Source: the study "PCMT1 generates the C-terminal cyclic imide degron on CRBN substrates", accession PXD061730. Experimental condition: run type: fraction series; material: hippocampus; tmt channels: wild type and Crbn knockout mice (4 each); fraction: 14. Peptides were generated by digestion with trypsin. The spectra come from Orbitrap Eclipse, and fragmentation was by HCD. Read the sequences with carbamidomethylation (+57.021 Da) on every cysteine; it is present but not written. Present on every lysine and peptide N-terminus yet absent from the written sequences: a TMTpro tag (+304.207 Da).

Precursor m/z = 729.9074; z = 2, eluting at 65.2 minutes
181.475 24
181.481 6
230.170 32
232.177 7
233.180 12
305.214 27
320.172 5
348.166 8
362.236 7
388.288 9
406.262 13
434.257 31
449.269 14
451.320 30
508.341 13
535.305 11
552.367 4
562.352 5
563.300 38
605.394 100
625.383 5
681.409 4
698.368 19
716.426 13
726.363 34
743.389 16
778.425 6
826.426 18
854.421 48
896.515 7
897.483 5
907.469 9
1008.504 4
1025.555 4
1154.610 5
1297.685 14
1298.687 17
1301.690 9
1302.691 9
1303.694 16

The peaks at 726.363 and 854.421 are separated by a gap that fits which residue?
gap=128.058; residue=glutamine (Q); residue mass=128.059

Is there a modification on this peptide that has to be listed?
No, none to report.

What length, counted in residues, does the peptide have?
The peptide is 7 residues long.

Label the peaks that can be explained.
y1 +K 451.320
y2 +G 508.341
y3 +P 605.394
y5 +YQ 896.515
y6 +E 1025.555
b1 +E 434.257
b2 +E 563.300
b3 +Y 726.363
b4 +Q 854.421
b6 +PG 1008.504
y4-NH3 716.426
a1 406.262
a2 535.305
a3 698.368
a4 826.426
intact tag 305.214

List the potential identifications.
EEYQPGK
Posterior probability: 0.99

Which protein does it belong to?
PH and SEC7 domain-containing protein 1 (Psd, Q5DTT2, Mus musculus), residues 800 to 806.

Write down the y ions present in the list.
y1, y2, y3, y5 and y6.

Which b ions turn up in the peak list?
b1, b2, b3, b4 and b6.

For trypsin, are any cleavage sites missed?
None were missed.